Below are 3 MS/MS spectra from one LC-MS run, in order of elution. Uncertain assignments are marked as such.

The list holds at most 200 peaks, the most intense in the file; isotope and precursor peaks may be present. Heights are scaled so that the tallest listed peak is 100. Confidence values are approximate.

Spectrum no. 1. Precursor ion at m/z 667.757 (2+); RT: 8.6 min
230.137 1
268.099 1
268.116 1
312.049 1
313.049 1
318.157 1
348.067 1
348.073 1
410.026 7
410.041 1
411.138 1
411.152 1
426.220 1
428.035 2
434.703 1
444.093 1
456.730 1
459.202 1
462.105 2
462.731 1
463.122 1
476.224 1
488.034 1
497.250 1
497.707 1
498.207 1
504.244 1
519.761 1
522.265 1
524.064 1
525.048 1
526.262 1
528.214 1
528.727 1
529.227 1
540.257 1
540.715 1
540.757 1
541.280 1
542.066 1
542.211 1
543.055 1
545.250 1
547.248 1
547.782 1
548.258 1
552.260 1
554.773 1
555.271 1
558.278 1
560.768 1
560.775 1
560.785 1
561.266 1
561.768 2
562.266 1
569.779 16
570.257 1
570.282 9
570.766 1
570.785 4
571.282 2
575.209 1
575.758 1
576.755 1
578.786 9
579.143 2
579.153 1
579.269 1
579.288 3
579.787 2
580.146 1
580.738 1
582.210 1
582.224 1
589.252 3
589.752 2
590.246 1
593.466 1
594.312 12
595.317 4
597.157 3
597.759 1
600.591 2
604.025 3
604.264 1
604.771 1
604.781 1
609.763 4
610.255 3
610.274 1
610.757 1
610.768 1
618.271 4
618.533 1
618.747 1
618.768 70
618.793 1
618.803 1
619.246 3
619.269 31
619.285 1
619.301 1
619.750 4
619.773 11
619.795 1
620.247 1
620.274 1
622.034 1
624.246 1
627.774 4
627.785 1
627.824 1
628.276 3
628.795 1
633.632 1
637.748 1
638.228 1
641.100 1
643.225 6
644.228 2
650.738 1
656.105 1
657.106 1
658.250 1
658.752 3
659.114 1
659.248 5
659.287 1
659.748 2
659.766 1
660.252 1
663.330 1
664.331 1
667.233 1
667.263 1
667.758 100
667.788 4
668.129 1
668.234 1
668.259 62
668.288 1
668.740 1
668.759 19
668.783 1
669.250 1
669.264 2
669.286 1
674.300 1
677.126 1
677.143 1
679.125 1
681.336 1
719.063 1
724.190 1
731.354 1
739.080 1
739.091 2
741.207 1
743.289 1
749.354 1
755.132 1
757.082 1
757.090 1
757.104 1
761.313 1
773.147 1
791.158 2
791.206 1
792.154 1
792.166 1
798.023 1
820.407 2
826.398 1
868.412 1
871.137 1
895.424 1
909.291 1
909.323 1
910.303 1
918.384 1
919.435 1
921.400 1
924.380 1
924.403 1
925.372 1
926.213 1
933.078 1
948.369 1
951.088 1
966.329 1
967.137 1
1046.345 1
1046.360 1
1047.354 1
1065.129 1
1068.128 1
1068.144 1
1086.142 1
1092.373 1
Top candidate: S[+79.9663]RSYS[+79.9663]PAHNR
Probability correct: 0.65
Other possibilities: SRS[+79.9663]YS[+79.9663]PAHNR, 0.25
From protein: Thyroid hormone receptor-associated protein 3 (THRAP3, Q9Y2W1)
Peak assignments, assuming the first: 667.758: precursor 2+, 618.768: precursor-H3PO4 2+, 594.312: y5, 643.225: b5-H3PO4, 659.248: precursor-NH3 2+, 595.317: y5 M+1, 658.752: precursor-H2O 2+, 659.748: precursor-NH3 2+ M+1, 644.228: b5-H3PO4 M+1, 826.398: y7-H3PO4, 924.380: y7, 476.224: b4-H3PO4, 411.138: b3, 761.313: y6, 948.369: b8-H3PO4, 741.207: b5, 426.220: y3, 1046.345: b8, 660.252: precursor-NH3 2+ M+2, 497.250: y4, 743.289: y6-H2O, 909.291: b7, 663.330: y6-H3PO4, 1047.354: b8 M+1

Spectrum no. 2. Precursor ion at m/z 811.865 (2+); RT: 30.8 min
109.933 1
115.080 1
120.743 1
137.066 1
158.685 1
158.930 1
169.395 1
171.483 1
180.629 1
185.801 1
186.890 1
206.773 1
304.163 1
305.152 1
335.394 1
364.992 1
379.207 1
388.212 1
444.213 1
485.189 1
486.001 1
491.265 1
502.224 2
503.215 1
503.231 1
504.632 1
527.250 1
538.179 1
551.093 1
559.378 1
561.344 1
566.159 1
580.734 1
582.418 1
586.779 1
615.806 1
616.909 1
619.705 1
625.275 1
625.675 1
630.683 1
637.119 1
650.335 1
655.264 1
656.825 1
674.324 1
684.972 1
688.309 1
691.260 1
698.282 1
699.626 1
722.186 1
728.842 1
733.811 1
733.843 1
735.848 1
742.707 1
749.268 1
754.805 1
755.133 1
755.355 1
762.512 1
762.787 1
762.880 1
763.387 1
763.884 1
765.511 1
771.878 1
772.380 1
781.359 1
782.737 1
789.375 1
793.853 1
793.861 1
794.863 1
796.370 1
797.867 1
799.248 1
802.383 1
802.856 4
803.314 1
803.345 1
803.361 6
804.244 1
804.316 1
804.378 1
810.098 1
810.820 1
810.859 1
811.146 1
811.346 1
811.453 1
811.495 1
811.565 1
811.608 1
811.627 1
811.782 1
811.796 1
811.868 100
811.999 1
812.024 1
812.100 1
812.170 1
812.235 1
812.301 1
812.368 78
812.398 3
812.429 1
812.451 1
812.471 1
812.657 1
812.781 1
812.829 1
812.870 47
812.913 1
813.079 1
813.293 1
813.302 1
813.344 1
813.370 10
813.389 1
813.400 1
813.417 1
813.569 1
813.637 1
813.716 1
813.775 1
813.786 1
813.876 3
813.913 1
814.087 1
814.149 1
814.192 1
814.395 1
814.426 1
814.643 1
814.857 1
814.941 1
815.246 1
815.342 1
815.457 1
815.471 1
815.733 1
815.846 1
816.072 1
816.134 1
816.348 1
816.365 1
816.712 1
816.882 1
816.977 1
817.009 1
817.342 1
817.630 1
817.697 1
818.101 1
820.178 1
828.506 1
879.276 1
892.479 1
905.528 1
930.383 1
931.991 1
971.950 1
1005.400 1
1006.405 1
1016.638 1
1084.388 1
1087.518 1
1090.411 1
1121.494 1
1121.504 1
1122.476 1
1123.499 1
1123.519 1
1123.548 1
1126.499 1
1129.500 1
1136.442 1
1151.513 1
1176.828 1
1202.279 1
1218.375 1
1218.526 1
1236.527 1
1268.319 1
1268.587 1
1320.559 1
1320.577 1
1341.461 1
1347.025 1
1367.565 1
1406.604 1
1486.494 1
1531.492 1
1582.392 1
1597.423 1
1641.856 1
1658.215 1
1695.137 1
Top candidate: RETDFY[+79.9663]LQSVER
Probability correct: 0.85
Other possibilities: RETDFYLQS[+79.9663]VER, 0.05
PTMs: phosphorylation on Y6; Elemental formula: C67H104N19O26P; Monoisotopic mass: 1621.7138 Da; From protein: Activator of basal transcription 1 (ABT1, Q9ULW3); Residues whose order the peaks leave open: E2-T3, F5-L7, Q8-V10, E11-R12
Peak assignments, assuming the first: 811.868: precursor 2+, 803.361: precursor-H2O 2+ M+1, 802.856: precursor-H2O 2+, 502.224: b4, 503.231: b4 M+1, 1121.504: y8, 485.189: b4-NH3, 1005.400: b7, 762.880: precursor-H3PO4 2+, 733.811: y11 2+, 803.345: precursor-NH3 2+, 1236.527: y9, 304.163: y2, 1006.405: b7 M+1, 1218.526: y9-H2O, 503.215: b7 2+, 1320.559: y10-NH3

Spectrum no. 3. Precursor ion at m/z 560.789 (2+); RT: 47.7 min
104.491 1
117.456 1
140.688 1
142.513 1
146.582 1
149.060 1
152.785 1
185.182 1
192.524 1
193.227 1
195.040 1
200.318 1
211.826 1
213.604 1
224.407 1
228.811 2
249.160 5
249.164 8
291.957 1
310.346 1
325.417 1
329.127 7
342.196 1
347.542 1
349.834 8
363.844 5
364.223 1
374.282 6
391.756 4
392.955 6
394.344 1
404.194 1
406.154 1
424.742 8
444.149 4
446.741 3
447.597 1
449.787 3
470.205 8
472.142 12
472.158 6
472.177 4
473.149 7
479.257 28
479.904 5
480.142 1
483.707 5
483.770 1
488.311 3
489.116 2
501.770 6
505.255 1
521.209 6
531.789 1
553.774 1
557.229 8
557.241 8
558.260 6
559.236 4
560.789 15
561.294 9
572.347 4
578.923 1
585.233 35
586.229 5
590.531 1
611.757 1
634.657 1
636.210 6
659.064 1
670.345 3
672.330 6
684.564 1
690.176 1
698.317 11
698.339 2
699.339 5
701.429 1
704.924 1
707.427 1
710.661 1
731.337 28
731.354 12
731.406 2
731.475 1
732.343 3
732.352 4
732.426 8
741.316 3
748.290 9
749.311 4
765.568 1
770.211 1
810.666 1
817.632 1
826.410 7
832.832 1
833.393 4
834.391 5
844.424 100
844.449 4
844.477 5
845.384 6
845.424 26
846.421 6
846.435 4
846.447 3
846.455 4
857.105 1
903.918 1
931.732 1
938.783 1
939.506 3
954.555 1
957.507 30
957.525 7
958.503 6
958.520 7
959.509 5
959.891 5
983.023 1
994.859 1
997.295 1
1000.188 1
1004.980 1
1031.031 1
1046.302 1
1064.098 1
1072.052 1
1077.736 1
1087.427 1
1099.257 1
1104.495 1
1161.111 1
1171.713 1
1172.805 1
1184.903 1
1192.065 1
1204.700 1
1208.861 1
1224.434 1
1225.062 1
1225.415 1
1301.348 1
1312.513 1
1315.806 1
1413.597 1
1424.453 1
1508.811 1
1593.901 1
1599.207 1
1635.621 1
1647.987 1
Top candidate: YLIY[+79.9663]DIIK
Probability correct: 0.99
PTMs: phosphorylation on Y4; Elemental formula: C52H82N9O16P; Monoisotopic mass: 1119.5617 Da; From protein: mRNA-capping enzyme (RNGTT, O60942); Residues whose order the peaks leave open: I6-K8
Peak assignments: 844.424: y6, 585.233: int LIY[+79.9663]D, 957.507: y7, 479.257: y7 2+, 731.337: y5, 560.789: precursor 2+, 748.290: b5, 561.294: precursor 2+ M+1, 470.205: int LIY[+79.9663], 826.410: y6-H2O, 958.503: y7 M+1, 959.509: y7 M+2, 249.160: a2, 488.311: y4, 939.506: y7-H2O

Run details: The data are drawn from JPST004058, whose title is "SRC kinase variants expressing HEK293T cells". Sample from Homo sapiens. The sample: strain: HEK293T; material: cell lysate; extract: TiO2 phosphopeptide enrichment. The protease used was trypsin.